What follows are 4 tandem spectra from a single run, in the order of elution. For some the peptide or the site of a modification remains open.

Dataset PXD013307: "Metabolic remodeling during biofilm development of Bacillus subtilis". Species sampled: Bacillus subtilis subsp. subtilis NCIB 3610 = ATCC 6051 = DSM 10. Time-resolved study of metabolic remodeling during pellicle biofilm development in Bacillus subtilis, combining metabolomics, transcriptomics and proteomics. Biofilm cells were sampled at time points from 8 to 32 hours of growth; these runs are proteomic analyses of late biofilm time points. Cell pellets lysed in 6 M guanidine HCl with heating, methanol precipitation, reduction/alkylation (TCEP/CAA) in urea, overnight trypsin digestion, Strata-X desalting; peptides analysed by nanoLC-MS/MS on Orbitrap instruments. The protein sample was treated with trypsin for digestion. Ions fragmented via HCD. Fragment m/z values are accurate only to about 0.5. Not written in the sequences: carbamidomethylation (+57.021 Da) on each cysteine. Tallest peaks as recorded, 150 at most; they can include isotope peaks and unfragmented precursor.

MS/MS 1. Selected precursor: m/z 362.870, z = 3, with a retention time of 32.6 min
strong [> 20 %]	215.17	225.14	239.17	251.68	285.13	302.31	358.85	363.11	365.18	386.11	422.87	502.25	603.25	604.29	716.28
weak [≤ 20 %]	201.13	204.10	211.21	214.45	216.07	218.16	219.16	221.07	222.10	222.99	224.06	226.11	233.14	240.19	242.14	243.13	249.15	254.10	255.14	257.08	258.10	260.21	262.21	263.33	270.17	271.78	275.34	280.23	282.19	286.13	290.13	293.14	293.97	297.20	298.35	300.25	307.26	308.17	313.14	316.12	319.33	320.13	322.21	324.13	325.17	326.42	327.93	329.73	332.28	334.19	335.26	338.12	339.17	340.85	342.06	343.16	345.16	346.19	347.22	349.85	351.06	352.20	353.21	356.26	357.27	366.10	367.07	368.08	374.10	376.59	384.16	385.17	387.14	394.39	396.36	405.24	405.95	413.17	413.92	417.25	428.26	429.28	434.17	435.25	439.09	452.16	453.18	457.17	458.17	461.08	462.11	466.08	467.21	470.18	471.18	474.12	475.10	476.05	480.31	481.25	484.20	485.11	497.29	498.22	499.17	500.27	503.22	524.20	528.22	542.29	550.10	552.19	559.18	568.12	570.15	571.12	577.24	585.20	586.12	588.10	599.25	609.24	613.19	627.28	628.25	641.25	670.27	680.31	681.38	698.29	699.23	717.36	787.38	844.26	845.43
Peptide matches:
1. ELGALTHFAK, 0.99
Fragment annotation: 603.25: y5; 358.85: y6²⁺; 422.87: y8²⁺; 502.25: y4; 215.17: a2; 365.18: y3; 225.14: b2-H2O; 716.28: y6; 302.31: y5²⁺; 251.68: y4²⁺; 604.29: y5 isotope; 394.39: y7²⁺; 218.16: y2; 717.36: y6 isotope; 366.10: y3 isotope; 349.85: y6-H2O²⁺; 503.22: y4 isotope; 385.17: y7-H2O²⁺; 585.20: b6; 586.12: b6 isotope; 787.38: y7

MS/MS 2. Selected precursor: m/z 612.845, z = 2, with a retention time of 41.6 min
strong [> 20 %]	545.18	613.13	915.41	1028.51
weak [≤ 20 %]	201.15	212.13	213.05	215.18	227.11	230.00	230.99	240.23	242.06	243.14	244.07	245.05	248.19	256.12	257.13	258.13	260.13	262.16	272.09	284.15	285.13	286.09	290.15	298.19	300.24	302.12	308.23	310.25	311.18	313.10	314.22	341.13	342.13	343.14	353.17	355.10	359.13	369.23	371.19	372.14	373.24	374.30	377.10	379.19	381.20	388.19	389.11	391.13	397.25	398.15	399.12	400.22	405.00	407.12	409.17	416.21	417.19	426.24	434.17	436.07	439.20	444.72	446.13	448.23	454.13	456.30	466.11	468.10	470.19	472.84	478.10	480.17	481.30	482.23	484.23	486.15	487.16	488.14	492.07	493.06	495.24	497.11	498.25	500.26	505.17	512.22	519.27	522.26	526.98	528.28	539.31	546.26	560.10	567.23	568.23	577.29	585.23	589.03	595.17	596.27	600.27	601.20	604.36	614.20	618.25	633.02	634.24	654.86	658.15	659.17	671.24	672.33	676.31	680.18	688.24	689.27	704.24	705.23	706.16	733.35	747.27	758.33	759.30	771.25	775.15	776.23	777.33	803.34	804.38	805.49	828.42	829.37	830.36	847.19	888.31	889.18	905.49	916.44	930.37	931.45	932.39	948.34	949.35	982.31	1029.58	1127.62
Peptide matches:
1. PVISGLIPGEDK, 0.99
Fragment annotation: 545.18: y5; 1028.51: y10; 915.41: y9; 546.26: y5 isotope; 310.25: b3; 658.15: y6; 828.42: y8; 1029.58: y10 isotope; 454.13: b5; 262.16: y2; 397.25: b4; 916.44: y9 isotope; 567.23: b6; 426.24: a5; 1127.62: y11; 448.23: y4; 659.17: y6 isotope; 391.13: y3; 369.23: a4; 379.19: b4-H2O; 568.23: b6 isotope

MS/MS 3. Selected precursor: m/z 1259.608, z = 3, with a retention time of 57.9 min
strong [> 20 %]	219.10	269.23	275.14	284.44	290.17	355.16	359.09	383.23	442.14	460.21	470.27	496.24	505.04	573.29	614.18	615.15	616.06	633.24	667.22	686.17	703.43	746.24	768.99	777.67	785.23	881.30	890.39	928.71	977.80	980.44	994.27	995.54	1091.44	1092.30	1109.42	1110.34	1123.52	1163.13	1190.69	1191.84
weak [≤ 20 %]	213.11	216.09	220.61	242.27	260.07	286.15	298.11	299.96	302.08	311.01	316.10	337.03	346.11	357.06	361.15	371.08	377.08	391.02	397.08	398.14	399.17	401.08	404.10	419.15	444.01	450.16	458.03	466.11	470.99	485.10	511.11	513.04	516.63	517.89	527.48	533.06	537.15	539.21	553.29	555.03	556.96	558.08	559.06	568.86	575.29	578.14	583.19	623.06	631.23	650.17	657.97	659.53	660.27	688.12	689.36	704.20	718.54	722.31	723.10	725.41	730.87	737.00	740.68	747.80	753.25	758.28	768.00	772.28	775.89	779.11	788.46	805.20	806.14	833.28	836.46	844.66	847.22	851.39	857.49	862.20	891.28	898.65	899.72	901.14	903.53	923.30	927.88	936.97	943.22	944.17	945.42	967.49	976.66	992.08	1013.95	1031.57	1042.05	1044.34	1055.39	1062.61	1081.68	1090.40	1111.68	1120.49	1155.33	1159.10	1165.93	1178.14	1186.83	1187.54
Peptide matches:
1. FAAENGICVVHDFAYGAVGFDGCKPLSFLQTEGAK selected as M+1, 0.75
2. FAAEN[+0.9840]GICVVHDFAYGAVGFDGCKPLSFLQTEGAK, 0.15
Fragment annotation, assuming the first: 1190.69: y11; 1191.84: y11 isotope; 290.17: b3; 219.10: b2; 1163.13: y32³⁺; 275.14: y3; 977.80: y18²⁺; 633.24: y6; 980.44: y9; 945.42: b9-NH3; 419.15: b4

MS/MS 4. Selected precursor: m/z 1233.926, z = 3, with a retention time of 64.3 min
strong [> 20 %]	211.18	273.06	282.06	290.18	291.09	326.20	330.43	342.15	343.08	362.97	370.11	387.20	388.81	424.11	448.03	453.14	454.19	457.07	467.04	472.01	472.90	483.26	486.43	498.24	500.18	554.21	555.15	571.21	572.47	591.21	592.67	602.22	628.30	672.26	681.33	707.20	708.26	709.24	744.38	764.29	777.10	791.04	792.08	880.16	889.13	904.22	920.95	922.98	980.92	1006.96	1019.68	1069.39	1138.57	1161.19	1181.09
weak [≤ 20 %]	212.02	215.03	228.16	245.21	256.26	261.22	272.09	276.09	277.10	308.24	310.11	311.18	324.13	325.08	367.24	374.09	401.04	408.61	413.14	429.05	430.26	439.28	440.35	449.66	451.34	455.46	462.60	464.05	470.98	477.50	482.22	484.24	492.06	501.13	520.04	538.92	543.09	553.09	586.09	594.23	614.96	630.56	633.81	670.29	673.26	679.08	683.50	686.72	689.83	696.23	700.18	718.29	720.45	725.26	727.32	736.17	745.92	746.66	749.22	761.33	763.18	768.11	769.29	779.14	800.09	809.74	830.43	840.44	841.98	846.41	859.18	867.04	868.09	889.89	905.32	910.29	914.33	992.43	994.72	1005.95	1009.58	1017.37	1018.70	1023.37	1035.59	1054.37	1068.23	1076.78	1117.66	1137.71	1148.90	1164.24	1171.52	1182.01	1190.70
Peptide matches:
1. LLDFGYHPPTIYFPLNVEECIM[+15.9949]IEPTETESK selected as M+1, 0.20
2. LLDFGYHPPTIYFPLN[+0.9840]VEECIM[+15.9949]IEPTETESK, 0.15
3. other, 0.65
Fragment annotation, assuming the first: 342.15: b3; 571.21: b10²⁺; 709.24: b6; 1019.68: y17²⁺; 362.97: y3; 994.72: b17²⁺; 846.41: b7; 464.05: y4